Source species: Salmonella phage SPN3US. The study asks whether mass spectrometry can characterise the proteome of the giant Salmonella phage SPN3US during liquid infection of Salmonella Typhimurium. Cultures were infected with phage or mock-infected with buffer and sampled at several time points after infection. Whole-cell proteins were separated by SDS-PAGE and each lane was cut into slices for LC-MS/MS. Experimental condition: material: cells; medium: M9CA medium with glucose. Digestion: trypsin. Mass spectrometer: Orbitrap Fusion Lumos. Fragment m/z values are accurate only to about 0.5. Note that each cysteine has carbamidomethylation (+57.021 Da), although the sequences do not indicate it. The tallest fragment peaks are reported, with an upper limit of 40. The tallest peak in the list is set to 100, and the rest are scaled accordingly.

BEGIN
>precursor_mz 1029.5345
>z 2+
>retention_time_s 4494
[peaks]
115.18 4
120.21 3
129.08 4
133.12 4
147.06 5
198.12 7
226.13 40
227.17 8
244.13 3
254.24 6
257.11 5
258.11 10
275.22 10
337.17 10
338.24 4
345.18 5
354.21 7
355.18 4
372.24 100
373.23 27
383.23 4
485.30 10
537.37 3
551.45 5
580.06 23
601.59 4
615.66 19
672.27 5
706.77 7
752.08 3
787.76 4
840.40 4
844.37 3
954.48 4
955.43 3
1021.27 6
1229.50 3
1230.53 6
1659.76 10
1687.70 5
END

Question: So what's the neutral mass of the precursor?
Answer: 2057.054 Da [(m/z − 1.00728) × 2].

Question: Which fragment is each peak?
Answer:
- 147.06: y1 +K
- 275.22: y2 +Q
- 372.24: y3 +P
- 485.30: y4 +L
- 254.24: b2 +RP
- 383.23: b3 +E
- 840.40: b8
- 954.48: b10 +GG
- 551.45: b11++ +F
- 580.06: b12++ +G
- 1229.50: b13 +A
- 615.66: b13++
- 752.08: b15++ +LC
- 257.11: y2-H2O
- 258.11: y2-NH3
- 354.21: y3-H2O
- 226.13: a2
- 120.21: imm. F
- 373.23: y3 M+1

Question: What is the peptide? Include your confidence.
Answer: {"RPEVMGGLGGFGALCALPQK": "99%"}

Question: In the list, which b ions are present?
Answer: b2, b3, b8, b10, b11, b12, b13 and b15.

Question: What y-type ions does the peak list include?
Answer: y1, y2, y3 and y4.

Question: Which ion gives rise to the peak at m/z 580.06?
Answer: The peak at m/z 580.06 belongs to b12++, i.e. the first 12 residues (RPEVMGGLGGFG), charge 2+.